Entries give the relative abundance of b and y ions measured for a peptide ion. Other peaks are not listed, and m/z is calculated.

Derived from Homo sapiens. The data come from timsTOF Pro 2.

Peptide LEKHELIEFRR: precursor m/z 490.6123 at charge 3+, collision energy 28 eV
```text
239.65: 999 = y3^2+
243.13: 301 = b2
304.17: 414 = y4^2+
371.23: 118 = b3
417.25: 263 = y6^2+
478.29: 215 = y3
481.77: 462 = y7^2+
508.29: 129 = b4
550.30: 532 = y8^2+
607.33: 311 = y4
614.35: 956 = y9^2+
637.33: 129 = b5
678.87: 183 = y10^2+
720.42: 301 = y5
750.41: 107 = b6
833.50: 64 = y6
863.50: 124 = b7
962.54: 140 = y7
992.54: 220 = b8
```

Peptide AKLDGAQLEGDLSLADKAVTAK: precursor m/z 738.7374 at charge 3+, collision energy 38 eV
```text
313.22: 294 = b3
319.20: 105 = y3
428.25: 242 = b4
489.30: 105 = y5
492.26: 273 = b10^2+
616.35: 820 = y12^2+
617.40: 105 = y6
649.83: 105 = b13^2+
684.37: 210 = b7
709.38: 999 = y14^2+
732.43: 252 = y7
741.89: 116 = b15^2+
797.45: 231 = b8
803.46: 231 = y8
865.47: 105 = y17^2+
916.55: 358 = y9
926.49: 410 = b9
951.49: 494 = y19^2+
999.03: 116 = b20^2+
1003.58: 116 = y10
1008.04: 126 = y20^2+
1098.54: 347 = b11
1288.71: 284 = y13
1298.66: 662 = b13
1411.74: 231 = b14
1417.75: 484 = y14
1530.84: 558 = y15
```

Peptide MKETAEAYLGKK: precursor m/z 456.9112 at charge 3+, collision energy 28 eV
```text
260.14: 86 = b2
275.21: 189 = y2
281.14: 103 = b5^2+
304.69: 159 = y5^2+
332.23: 869 = y3
340.21: 68 = y6^2+
345.66: 56 = b6^2+
381.18: 86 = b7^2+
389.19: 272 = b3
404.73: 177 = y7^2+
440.25: 183 = y8^2+
445.31: 999 = y4
490.23: 202 = b4
490.77: 253 = y9^2+
555.30: 19 = y10^2+
561.27: 354 = b5
608.38: 663 = y5
619.34: 144 = y11^2+
679.41: 461 = y6
690.31: 344 = b6
761.35: 189 = b7
808.46: 105 = y7
879.49: 134 = y8
924.41: 105 = b8
980.54: 74 = y9
1094.52: 51 = b10
1109.58: 86 = y10
```

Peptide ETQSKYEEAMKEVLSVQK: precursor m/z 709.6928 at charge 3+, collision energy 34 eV
```text
461.27: 363 = y4
465.78: 477 = y8^2+
531.30: 783 = y9^2+
574.36: 908 = y5
673.42: 999 = y6
802.47: 681 = y7
841.45: 159 = y14^2+
930.56: 238 = y8
1066.47: 624 = b9
1132.64: 114 = y10
1261.68: 125 = y11
```

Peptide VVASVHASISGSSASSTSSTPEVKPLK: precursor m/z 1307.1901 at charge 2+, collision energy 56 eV
```text
357.25: 344 = y3
593.34: 827 = b6
664.38: 792 = b7
751.41: 999 = b8
810.51: 930 = y7
864.49: 379 = b9
1360.73: 379 = y13
```

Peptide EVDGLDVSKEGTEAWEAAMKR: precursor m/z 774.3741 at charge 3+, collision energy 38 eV
```text
288.67: 66 = y5^2+
303.21: 56 = y2
353.19: 304 = y6^2+
401.17: 614 = b4
434.25: 497 = y3
446.23: 558 = y7^2+
472.24: 132 = b9^2+
481.75: 451 = y8^2+
505.29: 507 = y4
514.25: 117 = b5
546.27: 56 = y9^2+
565.27: 122 = b11^2+
576.33: 477 = y5
625.30: 208 = y11^2+
629.28: 167 = b6
689.82: 223 = y12^2+
705.37: 999 = y6
728.35: 117 = b7
753.87: 56 = y13^2+
797.39: 355 = y14^2+
808.88: 512 = b15^2+
815.38: 137 = b8
846.92: 162 = y15^2+
891.45: 568 = y7
904.44: 304 = y16^2+
960.98: 264 = y17^2+
962.49: 299 = y8
989.49: 320 = y18^2+
1047.00: 396 = y19^2+
1072.52: 101 = b10
1091.53: 223 = y9
1096.54: 51 = y20^2+
1129.54: 157 = b11
1249.60: 117 = y11
1378.64: 254 = y12
1430.66: 147 = b14
1506.74: 56 = y13
```

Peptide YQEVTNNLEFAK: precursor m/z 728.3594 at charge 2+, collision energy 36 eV
```text
292.13: 999 = b2
365.22: 175 = y3
421.17: 616 = b3
494.26: 674 = y4
520.24: 566 = b4
607.34: 241 = y5
721.39: 225 = y6
835.43: 266 = y7
849.37: 92 = b7
936.48: 333 = y8
1035.55: 774 = y9
1164.59: 758 = y10
1238.57: 83 = b10
1292.65: 83 = y11
```

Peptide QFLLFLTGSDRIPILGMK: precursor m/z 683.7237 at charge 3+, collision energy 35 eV
```text
335.17: 419 = y3
389.22: 370 = b3
448.26: 677 = y4
700.90: 999 = y13^2+
774.43: 193 = y14^2+
887.52: 644 = y16^2+
927.58: 532 = y8
```

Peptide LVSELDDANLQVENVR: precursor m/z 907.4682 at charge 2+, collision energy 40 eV
```text
274.19: 93 = y2
300.19: 495 = b3
388.23: 227 = y3
429.23: 284 = b4
517.27: 544 = y4
542.32: 398 = b5
616.34: 999 = y5
657.35: 235 = b6
744.40: 292 = y6
772.37: 183 = b7
843.41: 97 = b8
857.48: 256 = y7
957.45: 114 = b9
971.53: 195 = y8
1042.56: 45 = y9
1157.59: 97 = y10
1198.59: 191 = b11
1272.62: 272 = y11
1385.70: 215 = y12
1514.74: 49 = y13
1601.78: 122 = y14
```

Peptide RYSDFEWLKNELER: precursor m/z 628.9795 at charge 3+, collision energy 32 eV
```text
451.26: 261 = y7^2+
522.23: 999 = b4
544.30: 355 = y8^2+
546.29: 168 = y4
660.33: 261 = y5
669.30: 268 = b5
788.43: 369 = y6
798.34: 74 = b6
901.51: 261 = y7
984.42: 141 = b7
1087.59: 74 = y8
1097.51: 221 = b8
```